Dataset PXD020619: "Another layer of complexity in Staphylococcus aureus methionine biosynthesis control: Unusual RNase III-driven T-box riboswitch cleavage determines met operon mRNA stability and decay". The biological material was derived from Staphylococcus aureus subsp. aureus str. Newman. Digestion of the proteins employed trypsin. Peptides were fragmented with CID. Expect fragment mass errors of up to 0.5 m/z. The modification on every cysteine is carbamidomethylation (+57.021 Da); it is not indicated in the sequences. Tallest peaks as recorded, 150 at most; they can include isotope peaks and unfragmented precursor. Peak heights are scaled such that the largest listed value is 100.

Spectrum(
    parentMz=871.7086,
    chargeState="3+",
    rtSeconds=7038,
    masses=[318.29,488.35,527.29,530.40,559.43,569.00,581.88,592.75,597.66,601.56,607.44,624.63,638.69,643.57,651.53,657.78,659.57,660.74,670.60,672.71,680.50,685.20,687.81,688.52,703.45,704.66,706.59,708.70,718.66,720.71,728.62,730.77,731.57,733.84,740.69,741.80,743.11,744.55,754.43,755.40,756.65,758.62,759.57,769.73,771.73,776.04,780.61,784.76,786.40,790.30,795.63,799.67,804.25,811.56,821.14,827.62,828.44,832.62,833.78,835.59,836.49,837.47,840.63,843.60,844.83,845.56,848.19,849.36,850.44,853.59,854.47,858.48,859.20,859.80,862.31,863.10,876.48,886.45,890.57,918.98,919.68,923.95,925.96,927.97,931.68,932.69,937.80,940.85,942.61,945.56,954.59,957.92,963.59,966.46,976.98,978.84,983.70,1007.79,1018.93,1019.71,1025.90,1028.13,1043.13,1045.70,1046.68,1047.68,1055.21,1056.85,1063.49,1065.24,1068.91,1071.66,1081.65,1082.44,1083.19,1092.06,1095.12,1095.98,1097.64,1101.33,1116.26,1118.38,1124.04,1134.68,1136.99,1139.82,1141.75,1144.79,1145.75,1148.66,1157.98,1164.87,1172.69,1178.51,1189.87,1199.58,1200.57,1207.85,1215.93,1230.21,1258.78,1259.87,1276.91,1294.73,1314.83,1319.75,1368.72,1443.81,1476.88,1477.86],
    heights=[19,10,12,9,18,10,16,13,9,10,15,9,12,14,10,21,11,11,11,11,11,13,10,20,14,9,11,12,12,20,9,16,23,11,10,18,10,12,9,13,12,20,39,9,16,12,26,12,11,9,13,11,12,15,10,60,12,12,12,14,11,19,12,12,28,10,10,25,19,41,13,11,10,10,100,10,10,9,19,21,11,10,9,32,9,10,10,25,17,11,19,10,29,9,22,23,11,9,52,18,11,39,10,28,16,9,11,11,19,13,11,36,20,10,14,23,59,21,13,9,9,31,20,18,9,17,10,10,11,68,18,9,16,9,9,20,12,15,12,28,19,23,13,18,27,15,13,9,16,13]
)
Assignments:
  318.29 y2+ +YK[Label:13C(6)15N(2)]
  488.35 y4+ +GI
  559.43 y5+ +A
  688.52 y6+ +E
  759.57 y7+ +A
  890.57 y8+ +M
  1071.66 b9+
  862.31 b14++
  927.97 b15++ +M
  963.59 b16++ +A
  1028.13 b17++ +E
  1063.49 b18++ +A
  1092.06 b19++ +G
  1148.66 b20++ +I
  853.59 b14-H2O++
  1018.93 b17-H2O++
Proposed peptide: HQQGQTDFETFCDEMAEAGIYK[Label:13C(6)15N(2)], probability 99%
Modifications: a heavy SILAC label on K22; Chemical formula: C105[13C]6H161N27[15N]2O40S2; Precursor error: +0.0 ppm; Matched intensity: 23%; Bonds covered: 8 of 21; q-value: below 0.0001; Order not shown by the fragments: H1-E9, T10-E14, Y21-K22